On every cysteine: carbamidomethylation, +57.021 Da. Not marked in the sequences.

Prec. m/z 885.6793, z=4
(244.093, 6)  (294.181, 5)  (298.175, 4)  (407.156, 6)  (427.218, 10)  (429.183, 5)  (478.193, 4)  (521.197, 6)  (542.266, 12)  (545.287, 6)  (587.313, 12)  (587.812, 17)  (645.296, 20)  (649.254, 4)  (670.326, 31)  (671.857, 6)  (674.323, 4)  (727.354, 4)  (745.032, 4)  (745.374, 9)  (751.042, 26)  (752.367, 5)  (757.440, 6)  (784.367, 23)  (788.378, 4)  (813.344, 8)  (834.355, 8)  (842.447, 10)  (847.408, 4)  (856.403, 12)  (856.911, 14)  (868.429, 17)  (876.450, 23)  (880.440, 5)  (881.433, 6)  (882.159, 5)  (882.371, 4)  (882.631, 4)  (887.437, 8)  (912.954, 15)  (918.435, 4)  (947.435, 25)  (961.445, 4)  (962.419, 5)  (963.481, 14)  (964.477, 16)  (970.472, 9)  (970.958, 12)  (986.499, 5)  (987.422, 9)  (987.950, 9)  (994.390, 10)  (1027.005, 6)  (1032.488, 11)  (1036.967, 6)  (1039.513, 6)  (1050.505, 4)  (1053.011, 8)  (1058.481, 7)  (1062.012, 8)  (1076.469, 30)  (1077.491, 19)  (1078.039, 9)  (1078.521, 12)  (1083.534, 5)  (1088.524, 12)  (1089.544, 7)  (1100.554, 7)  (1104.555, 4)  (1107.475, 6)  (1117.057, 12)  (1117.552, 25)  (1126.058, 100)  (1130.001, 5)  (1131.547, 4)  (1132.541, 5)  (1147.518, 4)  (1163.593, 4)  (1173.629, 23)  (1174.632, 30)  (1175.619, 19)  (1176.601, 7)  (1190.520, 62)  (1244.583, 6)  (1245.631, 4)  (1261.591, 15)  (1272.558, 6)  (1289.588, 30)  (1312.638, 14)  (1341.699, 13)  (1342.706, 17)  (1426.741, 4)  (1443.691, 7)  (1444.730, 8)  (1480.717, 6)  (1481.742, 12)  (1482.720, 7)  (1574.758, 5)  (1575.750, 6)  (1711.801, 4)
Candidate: [+43.0058]-DNRIQGGYENVPTIDIHMNQIGFEREWHK, 0.99
Formula: C154H231N47O48S | Monoisotopic mass: 3538.6800 Da | Precursor mass error: +2.3 ppm | Intensity explained: 51% | Species: Homo sapiens | Precursor neutral mass: 3538.688 Da | Order not shown by the fragments: D1-R3, P12-T13, N19-I21, G22-K29
What each peak is: y(18) 2+ (1126.058) | b(10) (1190.520) | b(5) (670.326) | b(11) (1289.588) | b(9) (1076.469) | y(18) 3+ (751.042) | y(18)-NH3 2+ (1117.552) | b(8) (947.435) | b(7) (784.367) | b(11) 2+ (645.296) | y(14) 2+ (912.954) | a(11) (1261.591) | y(13) 2+ isotope (856.911) | y(10)-NH3 (1312.638) | y(18)-H2O 2+ (1117.057) | y(13) 2+ (856.403) | b(4) (542.266) | y(8) (1088.524) | internal PTID (427.218) | y(15) 2+ (970.472) | b(9)-H2O (1058.481) | y(11) (1443.691) | internal YEN (407.156) | internal EN (244.093) | y(12) isotope (1575.750) | precursor-NH3 4+ (881.433) | y(16) 2+ (1027.005) | b(11)-NH3 (1272.558) | y(12) (1574.758) | b(3) (429.183) | y(13)-H2O 2+ (847.408) | y(15)-H2O 2+ (961.445) | y(13) (1711.801) | b(6) (727.354) | internal VPT (298.175)
Likely interfering peptide: SKTDLLVNDNPDPAPLSPELQDFK, charge 3, m/z 885.12; its peaks: y(2) (294.181) | b(7) (757.440) | y(7) (876.450) | y(8) (963.481) | b(10) (1100.554) | y(12) (1341.699) | b(14) (1480.717)

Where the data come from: The sample was taken from Homo sapiens. Proteins were proteolysed with trypsin. Tandem mass spectra were obtained by HCD.